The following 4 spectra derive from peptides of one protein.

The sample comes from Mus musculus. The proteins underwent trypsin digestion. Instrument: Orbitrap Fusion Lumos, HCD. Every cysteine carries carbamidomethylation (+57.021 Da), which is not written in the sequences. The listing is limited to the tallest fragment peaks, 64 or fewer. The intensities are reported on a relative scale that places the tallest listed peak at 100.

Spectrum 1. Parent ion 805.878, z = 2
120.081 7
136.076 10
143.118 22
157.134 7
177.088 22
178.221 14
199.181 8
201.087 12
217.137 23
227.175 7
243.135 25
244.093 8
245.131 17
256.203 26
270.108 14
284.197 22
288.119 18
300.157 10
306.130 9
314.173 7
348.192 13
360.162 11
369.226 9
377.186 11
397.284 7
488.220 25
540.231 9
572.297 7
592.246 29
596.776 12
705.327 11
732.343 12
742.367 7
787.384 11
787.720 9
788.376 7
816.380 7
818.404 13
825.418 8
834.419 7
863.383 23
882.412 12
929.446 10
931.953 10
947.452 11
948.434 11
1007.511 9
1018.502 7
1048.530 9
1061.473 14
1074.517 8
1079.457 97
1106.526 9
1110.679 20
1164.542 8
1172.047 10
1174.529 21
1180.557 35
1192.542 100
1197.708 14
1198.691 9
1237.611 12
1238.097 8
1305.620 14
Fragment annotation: 177.088 [y2 +AS], 306.130 [y3 +E], 245.131 [b2 +ML], 360.162 [b3 +D], 488.220 [b4 +Q], 732.343 [b6 +PF], 863.383 [b7 +M], 1079.457 [b9 +TD], 1192.542 [b10 +I], 1305.620 [b11 +I], 288.119 [y3-18], 1174.529 [b10-18], 217.137 [a2], 1164.542 [a10], 199.181 [int(II-28)], 201.087 [int(EA)], 227.175 [int(II)], 243.135 [int(IE)], 244.093 [int(DQ)], 314.173 [int(IEA)], 592.246 [int(PFMTD)], 705.327 [int(PFMTDI)], 120.081 [imm F]
Peptide call: MLDQPFMTDIIEAS 0.99

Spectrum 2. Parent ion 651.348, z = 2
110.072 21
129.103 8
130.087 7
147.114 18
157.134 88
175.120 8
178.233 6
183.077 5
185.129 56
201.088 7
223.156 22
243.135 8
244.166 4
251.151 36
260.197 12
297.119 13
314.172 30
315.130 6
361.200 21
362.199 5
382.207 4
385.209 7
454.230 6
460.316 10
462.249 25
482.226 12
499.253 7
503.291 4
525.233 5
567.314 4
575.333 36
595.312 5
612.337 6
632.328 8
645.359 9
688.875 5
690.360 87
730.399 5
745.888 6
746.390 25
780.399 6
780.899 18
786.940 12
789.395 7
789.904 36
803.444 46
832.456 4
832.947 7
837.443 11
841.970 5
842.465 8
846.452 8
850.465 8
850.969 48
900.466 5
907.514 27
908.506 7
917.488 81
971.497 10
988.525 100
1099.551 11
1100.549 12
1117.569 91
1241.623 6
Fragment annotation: 175.120 [y1 +R], 361.200 [y2 +W], 462.249 [y3 +T], 575.333 [y4 +L], 690.360 [y5 +D], 803.444 [y6 +L], 917.488 [y7 +N], 988.525 [y8 +A], 1117.569 [y9 +E], 185.129 [b2 +AL], 314.172 [b3 +E], 385.209 [b4 +A], 499.253 [b5 +N], 612.337 [b6 +L], 900.466 [y7-17], 971.497 [y8-17], 1099.551 [y9-18], 1100.549 [y9-17], 482.226 [b5-17], 595.312 [b6-17], 157.134 [a2], 183.077 [int(EA-18)], 201.088 [int(EA)], 243.135 [int(LE)], 297.119 [int(EAN-18)], 315.130 [int(EAN)]
Peptide call: ALEANLDLTWR 0.99

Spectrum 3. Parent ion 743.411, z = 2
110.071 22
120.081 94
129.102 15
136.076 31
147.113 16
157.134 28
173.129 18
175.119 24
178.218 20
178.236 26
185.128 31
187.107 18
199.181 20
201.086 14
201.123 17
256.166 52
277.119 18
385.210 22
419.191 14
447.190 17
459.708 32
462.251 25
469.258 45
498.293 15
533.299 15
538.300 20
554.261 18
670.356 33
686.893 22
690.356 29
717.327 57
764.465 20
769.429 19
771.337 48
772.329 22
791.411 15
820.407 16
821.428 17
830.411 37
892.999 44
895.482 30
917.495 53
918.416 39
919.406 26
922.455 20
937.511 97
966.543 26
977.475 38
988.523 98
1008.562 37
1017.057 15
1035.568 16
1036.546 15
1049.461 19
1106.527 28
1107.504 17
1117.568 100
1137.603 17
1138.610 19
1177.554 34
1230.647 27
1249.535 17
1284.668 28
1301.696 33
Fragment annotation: 175.119 [y1 +R], 462.251 [y3 +TW], 690.356 [y5 +DL], 917.495 [y7 +NL], 988.523 [y8 +A], 1117.568 [y9 +E], 1230.647 [y10 +L], 1301.696 [y11 +A], 185.128 [b2 +AL], 256.166 [b3 +A], 498.293 [b5 +LE], 1284.668 [y11-17], 157.134 [a2], 385.210 [int(ALEA)]
Peptide call: ALALEANLDLTWR 0.99

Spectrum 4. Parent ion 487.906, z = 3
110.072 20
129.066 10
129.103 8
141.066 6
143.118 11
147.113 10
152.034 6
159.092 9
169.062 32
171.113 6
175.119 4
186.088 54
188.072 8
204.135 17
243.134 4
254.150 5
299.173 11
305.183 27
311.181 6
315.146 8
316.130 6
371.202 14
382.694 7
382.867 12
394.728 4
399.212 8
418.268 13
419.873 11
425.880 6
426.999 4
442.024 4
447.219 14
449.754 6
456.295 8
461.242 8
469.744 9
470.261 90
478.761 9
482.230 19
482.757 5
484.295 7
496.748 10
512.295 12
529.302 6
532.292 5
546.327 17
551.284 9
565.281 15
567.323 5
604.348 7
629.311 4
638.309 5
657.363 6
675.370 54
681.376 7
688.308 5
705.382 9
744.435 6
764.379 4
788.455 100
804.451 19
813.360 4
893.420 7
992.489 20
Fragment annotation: 813.360 [y6], 399.212 [b3 +RNQ], 512.295 [b4 +L], 764.379 [b6 +HD], 382.694 [b6(2+)], 893.420 [b7 +E], 447.219 [b7(2+)], 992.489 [b8 +V], 496.748 [b8(2+)], 565.281 [b9(2+) +H], 629.311 [b10(2+) +Q], 315.146 [y2-18], 316.130 [y2-17], 482.230 [parent-17(3+)], 110.072 [imm H], 159.092 [imm W]
Peptide call: RNQLHDEVHQW 0.99

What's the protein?
Neuroendocrine convertase 2 (Pcsk2, P21661).

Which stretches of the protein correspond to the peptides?
MLDQPFMTDIIEAS (239-252), ALALEANLDLTWR (394-406), ALEANLDLTWR (396-406), RNQLHDEVHQW (418-428).

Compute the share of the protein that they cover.
Coverage 6% (38/637 residues).